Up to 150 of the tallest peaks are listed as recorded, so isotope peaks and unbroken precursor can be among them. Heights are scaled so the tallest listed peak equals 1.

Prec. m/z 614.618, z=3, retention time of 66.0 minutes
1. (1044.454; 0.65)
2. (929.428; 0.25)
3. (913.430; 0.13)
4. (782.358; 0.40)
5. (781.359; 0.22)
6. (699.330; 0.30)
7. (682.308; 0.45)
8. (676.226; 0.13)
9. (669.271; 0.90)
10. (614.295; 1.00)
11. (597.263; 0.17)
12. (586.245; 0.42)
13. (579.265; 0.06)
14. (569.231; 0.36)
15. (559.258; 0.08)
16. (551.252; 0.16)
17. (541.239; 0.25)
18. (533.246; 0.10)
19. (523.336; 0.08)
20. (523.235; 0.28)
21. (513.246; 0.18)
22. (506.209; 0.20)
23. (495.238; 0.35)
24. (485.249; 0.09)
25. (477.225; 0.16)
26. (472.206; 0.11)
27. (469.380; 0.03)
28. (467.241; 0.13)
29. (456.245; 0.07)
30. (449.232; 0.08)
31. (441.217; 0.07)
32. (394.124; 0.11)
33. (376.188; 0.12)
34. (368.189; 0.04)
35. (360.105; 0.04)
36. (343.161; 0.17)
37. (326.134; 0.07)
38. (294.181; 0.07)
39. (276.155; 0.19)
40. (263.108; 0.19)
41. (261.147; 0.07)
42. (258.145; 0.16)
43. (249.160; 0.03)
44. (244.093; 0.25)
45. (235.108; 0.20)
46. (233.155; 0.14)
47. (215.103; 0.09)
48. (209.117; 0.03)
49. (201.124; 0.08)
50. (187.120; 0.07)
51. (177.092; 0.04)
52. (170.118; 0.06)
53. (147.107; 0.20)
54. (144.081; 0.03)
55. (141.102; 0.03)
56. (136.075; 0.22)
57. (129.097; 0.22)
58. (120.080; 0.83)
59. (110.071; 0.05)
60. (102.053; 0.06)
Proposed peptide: QDVENLVDFIYDDEK (0.99)
Mods: none | Formula: C81H120N18O31 | Theoretical neutral mass: 1840.8367 Da | Matched intensity: 52% | Cleavages seen: 11 of 14 | Observed mass: 1840.832 Da | Stretches of unproven order: Q1-D2, E14-K15
Identified fragments: 120.080: immonium F; 136.075: immonium Y; 215.103: DV internal; 244.093: b2; 258.145: y2-H2O; 276.155: y2; 326.134: b3-NH3; 343.161: b3; 360.105: DDE internal; 376.188: DFI internal; 394.124: YDD internal; 456.245: VENL internal; 472.206: b4; 506.209: y4; 586.245: b5; 669.271: y5; 682.308: b6-NH3; 699.330: b6; 782.358: y6; 913.430: b8; 929.428: y7; 1044.454: y8

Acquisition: Peptides were produced with trypsin as the protease.